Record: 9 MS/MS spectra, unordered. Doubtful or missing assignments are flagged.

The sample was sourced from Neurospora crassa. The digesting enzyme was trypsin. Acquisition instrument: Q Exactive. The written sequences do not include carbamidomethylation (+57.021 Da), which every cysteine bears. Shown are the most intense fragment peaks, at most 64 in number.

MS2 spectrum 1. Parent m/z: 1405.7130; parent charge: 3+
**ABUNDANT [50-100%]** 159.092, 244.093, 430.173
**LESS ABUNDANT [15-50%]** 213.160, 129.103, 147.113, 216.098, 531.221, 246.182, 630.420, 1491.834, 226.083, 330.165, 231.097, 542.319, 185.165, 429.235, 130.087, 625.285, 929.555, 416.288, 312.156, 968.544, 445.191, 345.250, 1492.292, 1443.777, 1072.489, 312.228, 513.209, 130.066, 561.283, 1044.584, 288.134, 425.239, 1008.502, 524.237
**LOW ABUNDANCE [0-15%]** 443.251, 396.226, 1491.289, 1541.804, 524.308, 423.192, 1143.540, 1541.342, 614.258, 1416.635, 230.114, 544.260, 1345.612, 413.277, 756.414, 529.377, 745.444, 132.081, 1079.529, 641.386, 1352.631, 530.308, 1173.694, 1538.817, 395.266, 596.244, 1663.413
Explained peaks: 129.103 -> y1-H2O, 130.087 -> y1-NH3, 147.113 -> y1, 159.092 -> imm. W, 216.098 -> a2, 226.083 -> b2-H2O, 230.114 -> int(TQ), 244.093 -> b2, 246.182 -> y2, 288.134 -> int(WT), 312.156 -> int(DVP), 330.165 -> int(LDT), 345.250 -> y3, 416.288 -> y4, 430.173 -> b3, 443.251 -> int(LDTL), 513.209 -> b4-H2O, 529.377 -> y5, 530.308 -> int(PYLR), 531.221 -> b4, 614.258 -> b5-H2O, 630.420 -> y6, 745.444 -> y7, 1044.584 -> y10
Possible peptides:
* NEWTTQEEDVPYLRPLIDQIEAEAAEKDALDTLAVVK with an M+2 precursor (prob. 55%)
* NEWTTQEEDVPYLRPLIDQ(deam)IEAEAAEKDALDTLAVVK with an M+1 precursor (prob. 30%)
Either deamidation, or the instrument picked a heavier isotope.
Protein: Cytochrome b-c1 complex subunit 7 (qcr7, Q871K1) | Taxon: Neurospora crassa | Neutral mass: 4214.117 Da (M+2 peak)

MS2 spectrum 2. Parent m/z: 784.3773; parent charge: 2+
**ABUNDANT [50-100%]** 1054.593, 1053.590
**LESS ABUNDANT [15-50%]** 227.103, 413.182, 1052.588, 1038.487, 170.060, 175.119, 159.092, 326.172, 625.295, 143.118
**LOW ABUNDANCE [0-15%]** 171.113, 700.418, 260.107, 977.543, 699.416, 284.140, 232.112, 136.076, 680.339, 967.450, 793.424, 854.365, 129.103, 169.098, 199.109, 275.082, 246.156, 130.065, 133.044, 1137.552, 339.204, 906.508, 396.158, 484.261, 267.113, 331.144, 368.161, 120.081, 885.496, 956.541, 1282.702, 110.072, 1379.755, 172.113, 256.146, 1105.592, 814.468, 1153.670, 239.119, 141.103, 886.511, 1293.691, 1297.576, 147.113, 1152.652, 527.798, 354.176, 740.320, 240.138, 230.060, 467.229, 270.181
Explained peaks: 133.044 -> imm. C(cam), 136.076 -> imm. Y, 143.118 -> a2, 171.113 -> b2, 175.119 -> y1, 246.156 -> y2, 270.181 -> b3, 625.295 -> y5, 740.320 -> y6, 854.365 -> y7, 967.450 -> y8, 1038.487 -> y9, 1137.552 -> y10, 1297.576 -> y11
Possible peptides:
* GIVCVALNDYSEAR with an M+1 precursor (prob. 99%)
Cleavages seen: 10 of 13 | Protein: WD-repeat protein pop3 (NCU04281, Q1K788) | Taxon: Neurospora crassa | Neutral mass: 1566.740 Da (M+1 peak) | Residues the ladder does not order: G1-I2, Y10-E12

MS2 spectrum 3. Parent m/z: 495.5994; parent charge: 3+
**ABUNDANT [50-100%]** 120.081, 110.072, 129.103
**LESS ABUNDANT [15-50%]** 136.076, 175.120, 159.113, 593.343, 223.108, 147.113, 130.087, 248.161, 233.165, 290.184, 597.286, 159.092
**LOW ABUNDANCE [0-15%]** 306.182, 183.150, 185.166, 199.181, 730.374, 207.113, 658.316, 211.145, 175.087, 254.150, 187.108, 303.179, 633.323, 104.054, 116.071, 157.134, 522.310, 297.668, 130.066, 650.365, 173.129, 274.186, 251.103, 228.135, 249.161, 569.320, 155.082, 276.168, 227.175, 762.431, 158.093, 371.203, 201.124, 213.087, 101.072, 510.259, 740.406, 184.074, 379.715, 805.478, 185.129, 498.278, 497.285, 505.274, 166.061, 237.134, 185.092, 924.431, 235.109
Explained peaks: 110.072 -> imm. H, 120.081 -> imm. F, 129.103 -> y1-H2O, 130.087 -> y1-NH3, 147.113 -> y1, 183.150 -> a2, 211.145 -> b2, 276.168 -> y2-H2O, 924.431 -> y7
Possible peptides:
* LPLVHVHCFSFK with an M+1 precursor (prob. 35%)
* PDVPTRSVSSPNTK (prob. 15%)
Another sequence also explains some of the peaks.
Neutral mass: 1483.776 Da (M+1 peak)

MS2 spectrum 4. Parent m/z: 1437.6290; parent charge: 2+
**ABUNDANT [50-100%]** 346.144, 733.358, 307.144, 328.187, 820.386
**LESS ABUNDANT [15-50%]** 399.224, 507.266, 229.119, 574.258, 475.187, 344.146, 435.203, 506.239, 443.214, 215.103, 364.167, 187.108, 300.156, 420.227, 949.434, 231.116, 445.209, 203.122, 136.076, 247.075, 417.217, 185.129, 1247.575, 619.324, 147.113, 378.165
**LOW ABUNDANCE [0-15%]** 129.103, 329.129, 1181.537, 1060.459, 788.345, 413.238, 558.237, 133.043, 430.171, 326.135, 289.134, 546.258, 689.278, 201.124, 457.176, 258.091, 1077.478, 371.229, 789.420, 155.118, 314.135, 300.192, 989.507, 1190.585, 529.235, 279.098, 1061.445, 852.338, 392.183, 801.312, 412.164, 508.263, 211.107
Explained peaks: 129.103 -> y1-H2O, 133.043 -> imm. C(cam), 136.076 -> imm. Y, 147.113 -> y1, 187.108 -> int(DV-CO), 201.124 -> int(SL), 203.122 -> a2, 211.107 -> int(VE-H2O), 215.103 -> int(DV), 229.119 -> int(VE), 231.116 -> b2, 247.075 -> int(MD), 279.098 -> int(DY), 289.134 -> y2-H2O, 307.144 -> y2, 314.135 -> int(ESP), 326.135 -> int(DVE-H2O), 328.187 -> int(VEV), 344.146 -> int(DVE), 346.144 -> b3, 378.165 -> int(VDY), 392.183 -> int(DYL), 417.217 -> a4, 420.227 -> y3, 443.214 -> int(DVEV), 445.209 -> b4, 475.187 -> int(MDVE), 507.266 -> y4, 546.258 -> a5, 574.258 -> b5, 733.358 -> y6, 788.345 -> b7, 820.386 -> y7, 949.434 -> y8, 1060.459 -> y9-NH3, 1077.478 -> y9, 1190.585 -> y10, 1247.575 -> y11
Possible peptides:
* VMDVEVDYLNQCCGLQESPESLCK with an M+1 precursor (prob. 85%)
* VMDVEVDYLN(deam)QCCGLQESPESLCK (prob. 10%)
Either deamidation, or the instrument picked a heavier isotope.
Cleavages seen: 15 of 23 | Protein: phenylalanine--tRNA ligase (NCU08888, Q1K6A2) | Taxon: Neurospora crassa | Neutral mass: 2873.243 Da (M+1 peak) | Residues the ladder does not order: V1-M2, V6-D7, Y8-C13, P19-E20

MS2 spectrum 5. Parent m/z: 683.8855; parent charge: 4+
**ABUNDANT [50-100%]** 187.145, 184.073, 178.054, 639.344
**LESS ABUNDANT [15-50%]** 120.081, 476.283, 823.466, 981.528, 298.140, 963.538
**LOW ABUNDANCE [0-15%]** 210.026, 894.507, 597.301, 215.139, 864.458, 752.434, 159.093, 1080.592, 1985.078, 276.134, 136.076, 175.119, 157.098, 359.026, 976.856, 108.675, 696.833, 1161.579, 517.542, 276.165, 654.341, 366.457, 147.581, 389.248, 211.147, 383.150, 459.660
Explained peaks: 120.081 -> imm. F, 136.076 -> imm. Y, 157.098 -> int(GV), 159.093 -> imm. W, 175.119 -> y1, 187.145 -> a2, 215.139 -> b2, 276.134 -> int(GFA), 276.165 -> y2, 298.140 -> int(PAE), 389.248 -> y3, 476.283 -> y4, 597.301 -> int(PAELW), 639.344 -> y5, 752.434 -> y6, 823.466 -> y7, 894.507 -> y8, 963.538 -> y9-H2O, 981.528 -> y9, 1080.592 -> y10
Possible peptides:
* TIPAELWPLGVVVGFAVSAAIYSITR with an M+2 precursor (prob. 90%)
Cleavages seen: 11 of 25 | Protein: NADH-ubiquinone reductase complex 1 MLRQ subunit (NCU06740, Q1K8U3) | Taxon: Neurospora crassa | Neutral mass: 2731.513 Da (M+2 peak) | Residues the ladder does not order: T1-I2, P3-A16

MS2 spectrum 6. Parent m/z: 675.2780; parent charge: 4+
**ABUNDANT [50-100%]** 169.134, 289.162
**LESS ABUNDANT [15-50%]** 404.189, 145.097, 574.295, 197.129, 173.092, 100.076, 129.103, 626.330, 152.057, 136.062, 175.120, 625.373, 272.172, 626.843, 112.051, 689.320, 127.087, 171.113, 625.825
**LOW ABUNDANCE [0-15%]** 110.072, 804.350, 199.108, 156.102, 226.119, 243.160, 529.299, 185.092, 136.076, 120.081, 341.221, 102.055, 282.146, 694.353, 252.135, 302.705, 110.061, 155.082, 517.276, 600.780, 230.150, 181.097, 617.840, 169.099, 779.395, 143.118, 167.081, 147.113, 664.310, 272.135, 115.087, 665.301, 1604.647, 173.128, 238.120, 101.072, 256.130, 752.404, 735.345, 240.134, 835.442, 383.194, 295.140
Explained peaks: 102.055 -> imm. E, 136.076 -> imm. Y, 145.097 -> a2, 155.082 -> b2-H2O, 173.092 -> b2, 175.120 -> y1, 252.135 -> b3-H2O, 272.135 -> y2-NH3, 289.162 -> y2, 404.189 -> y3, 517.276 -> y4, 529.299 -> int(PTTTK), 574.295 -> y5, 689.320 -> y6, 804.350 -> y7
Possible peptides:
* ATPVPTTTKPAS(ph)YS(ph)SDEDDGIDNR with an M+1 precursor (prob. 5%)
* ATPVPTTTKPAS(ph)YSS(ph)DEDDGIDNR with an M+1 precursor (prob. 5%)
* ATPVPTTTKPASYS(ph)S(ph)DEDDGIDNR with an M+1 precursor (prob. 5%)
* ATPVPT(ph)TTKPAS(ph)YSSDEDDGIDNR with an M+1 precursor (prob. 5%)
These differ only in where the modification sits.
Neutral mass: 2697.083 Da (M+1 peak)

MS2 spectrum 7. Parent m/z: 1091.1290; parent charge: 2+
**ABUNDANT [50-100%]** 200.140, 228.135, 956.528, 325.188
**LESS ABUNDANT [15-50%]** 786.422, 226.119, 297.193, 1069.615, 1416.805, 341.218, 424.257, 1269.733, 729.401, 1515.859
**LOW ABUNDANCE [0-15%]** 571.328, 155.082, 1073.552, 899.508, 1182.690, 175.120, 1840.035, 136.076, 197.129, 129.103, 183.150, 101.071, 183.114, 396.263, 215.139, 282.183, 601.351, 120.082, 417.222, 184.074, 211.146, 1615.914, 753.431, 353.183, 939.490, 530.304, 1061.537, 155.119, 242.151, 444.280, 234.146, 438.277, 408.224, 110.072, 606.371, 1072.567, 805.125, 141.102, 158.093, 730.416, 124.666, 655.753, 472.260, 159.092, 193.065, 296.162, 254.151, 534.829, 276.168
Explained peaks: 101.071 -> imm. Q, 120.082 -> imm. F, 155.082 -> int(PG), 158.093 -> y1-NH3, 175.120 -> y1, 183.150 -> int(LP-CO), 200.140 -> a2, 211.146 -> int(LP), 226.119 -> int(PGA), 228.135 -> b2, 242.151 -> int(LQ), 325.188 -> int(PGAV), 341.218 -> b3, 417.222 -> y3, 424.257 -> int(PGAVV), 438.277 -> b4, 530.304 -> y4, 571.328 -> int(PGAVVF), 601.351 -> y5, 729.401 -> y7, 786.422 -> y8, 899.508 -> y9, 939.490 -> y10-NH3, 956.528 -> y10, 1069.615 -> y11, 1182.690 -> y12, 1269.733 -> y13, 1416.805 -> y14, 1515.859 -> y15, 1840.035 -> y19
Possible peptides:
* NILPGAVVFSLLGLGGAALQNR with an M+1 precursor (prob. 99%)
Cleavages seen: 16 of 21 | Protein: Uncharacterized protein (NCU00458, U9W558) | Taxon: Neurospora crassa | Neutral mass: 2180.243 Da (M+1 peak) | Residues the ladder does not order: N1-I2, G5-V7, G16-A17, Q20-N21

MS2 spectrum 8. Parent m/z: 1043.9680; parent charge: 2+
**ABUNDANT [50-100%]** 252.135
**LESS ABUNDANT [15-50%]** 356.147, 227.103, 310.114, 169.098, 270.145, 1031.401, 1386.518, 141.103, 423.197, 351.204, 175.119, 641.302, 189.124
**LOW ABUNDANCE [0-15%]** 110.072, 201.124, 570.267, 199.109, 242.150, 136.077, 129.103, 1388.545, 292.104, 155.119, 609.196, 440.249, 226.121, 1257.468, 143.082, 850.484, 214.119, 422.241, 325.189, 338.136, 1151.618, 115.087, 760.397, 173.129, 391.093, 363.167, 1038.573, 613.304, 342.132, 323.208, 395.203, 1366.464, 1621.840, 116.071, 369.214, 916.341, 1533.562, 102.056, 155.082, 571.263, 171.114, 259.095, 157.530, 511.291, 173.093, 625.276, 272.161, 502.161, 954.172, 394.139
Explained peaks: 102.056 -> imm. E, 110.072 -> imm. H, 171.114 -> y2-H2O, 189.124 -> y2, 214.119 -> int(AAA), 242.150 -> y3-H2O, 252.135 -> int(PAT-H2O), 270.145 -> int(PAT), 272.161 -> int(ATV), 292.104 -> b3-H2O, 310.114 -> b3, 338.136 -> int(PEE-H2O), 356.147 -> int(PEE), 369.214 -> int(PATV), 391.093 -> int(DCD), 395.203 -> a4, 423.197 -> b4, 440.249 -> int(PATVA), 502.161 -> int(CDPE), 570.267 -> b5, 613.304 -> a6, 641.302 -> b6, 1031.401 -> b9, 1257.468 -> b11, 1386.518 -> b12
Possible peptides:
* GDHIFADCDPEEPATVAAAV with an M+2 precursor (prob. 90%)
Cleavages seen: 8 of 19 | Protein: Putative gamma-glutamylcyclotransferase (NCU01381, Q1K702) | Taxon: Neurospora crassa | Neutral mass: 2085.921 Da (M+2 peak) | Residues the ladder does not order: G1-H3, D7-D9, P10-E11, P13-A18, A19-V20

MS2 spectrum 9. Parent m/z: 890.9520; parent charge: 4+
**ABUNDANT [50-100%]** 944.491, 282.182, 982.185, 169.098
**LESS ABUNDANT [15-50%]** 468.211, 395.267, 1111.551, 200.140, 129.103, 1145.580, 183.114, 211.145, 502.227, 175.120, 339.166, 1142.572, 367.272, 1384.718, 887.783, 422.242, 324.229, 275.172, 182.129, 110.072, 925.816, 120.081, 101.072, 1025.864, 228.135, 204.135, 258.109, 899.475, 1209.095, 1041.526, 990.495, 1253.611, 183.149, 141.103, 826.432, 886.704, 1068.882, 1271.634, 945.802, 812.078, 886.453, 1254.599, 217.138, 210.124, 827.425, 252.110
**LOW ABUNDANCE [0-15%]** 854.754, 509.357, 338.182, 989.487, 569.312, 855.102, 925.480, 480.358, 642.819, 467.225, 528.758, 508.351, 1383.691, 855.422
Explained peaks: 101.072 -> a1, 120.081 -> imm. F, 175.120 -> y1, 200.140 -> a2, 210.124 -> b2-H2O, 228.135 -> b2, 338.182 -> b3-H2O, 339.166 -> b3-NH3, 467.225 -> b4-H2O, 468.211 -> b4-NH3, 812.078 -> y23^3, 854.754 -> y24^3, 886.453 -> p-NH3^4, 886.704 -> p-NH3^4+i, 887.783 -> b24^3, 899.475 -> b8, 925.480 -> y26^3, 925.816 -> y26^3+i, 944.491 -> y27^3, 982.185 -> y28^3, 1025.864 -> y29^3, 1068.882 -> y30^3, 1111.551 -> y31^3, 1209.095 -> y23-NH3^2
Possible peptides:
* QVQEMLGLVQPAMRPGMPMQQPGRPFPAGPASR with an M+1 precursor (prob. 35%)
* QVQEMLGLVQPAMRPGMPMQ(deam)QPGRPFPAGPASR (prob. 10%)
* QVQEMLGLVQPAMRPGMPMQQ(deam)PGRPFPAGPASR (prob. 10%)
Neutral mass: 3559.779 Da (M+1 peak)